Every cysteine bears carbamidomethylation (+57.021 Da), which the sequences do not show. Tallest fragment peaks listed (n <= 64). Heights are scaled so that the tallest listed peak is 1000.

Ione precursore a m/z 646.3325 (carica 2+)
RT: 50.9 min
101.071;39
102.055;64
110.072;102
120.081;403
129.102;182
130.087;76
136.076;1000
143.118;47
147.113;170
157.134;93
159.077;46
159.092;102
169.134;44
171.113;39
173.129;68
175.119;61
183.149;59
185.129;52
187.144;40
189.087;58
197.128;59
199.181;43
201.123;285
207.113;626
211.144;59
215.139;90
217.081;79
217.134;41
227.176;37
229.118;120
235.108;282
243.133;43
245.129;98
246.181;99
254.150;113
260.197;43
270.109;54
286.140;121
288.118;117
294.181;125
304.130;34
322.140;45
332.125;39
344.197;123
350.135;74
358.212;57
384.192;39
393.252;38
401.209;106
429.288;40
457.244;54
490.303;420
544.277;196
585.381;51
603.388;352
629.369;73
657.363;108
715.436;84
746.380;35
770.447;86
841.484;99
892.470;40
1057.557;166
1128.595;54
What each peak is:
147.113: y1
294.181: y2
457.244: y3
544.277: y4
657.363: y5
770.447: y6
841.484: y7
1057.557: y9
1128.595: y10
235.108: b2
322.140: b3
129.102: y1-H2O
130.087: y1-NH3
304.130: b3-H2O
207.113: a2
157.134: internal-AL-CO
159.077: internal-AS
173.129: internal-IS-CO
185.129: internal-AL
189.087: internal-SE-CO
199.181: internal-LI-CO
201.123: internal-IS
217.081: internal-SE
227.176: internal-LI
270.109: internal-ASE-H2O
288.118: internal-ASE
102.055: immonium E
120.081: immonium F
136.076: immonium Y
Peptide: YASEALISYFK
Confidence: 99%
Molecular formula: C62H90N12O18
Intensity explained: 61%
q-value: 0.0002
Protein: Elongation factor 1-gamma 2 (TEF4, P36008)
Position in protein: 15-25
Order not fixed by the main ion series: none

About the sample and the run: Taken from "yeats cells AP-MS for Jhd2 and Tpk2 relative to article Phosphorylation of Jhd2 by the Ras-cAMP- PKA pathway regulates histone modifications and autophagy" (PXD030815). The biological material was derived from Saccharomyces cerevisiae. Sample details: material: affinity-purified protein complexes from cell lysate; medium: YPD rich medium; time: grown to OD600 1.0; extract: anti-FLAG or IgG bead affinity purification, on-bead trypsin digest. Protein digestion was performed with trypsin. Spectra were recorded on Q Exactive HF using HCD fragmentation.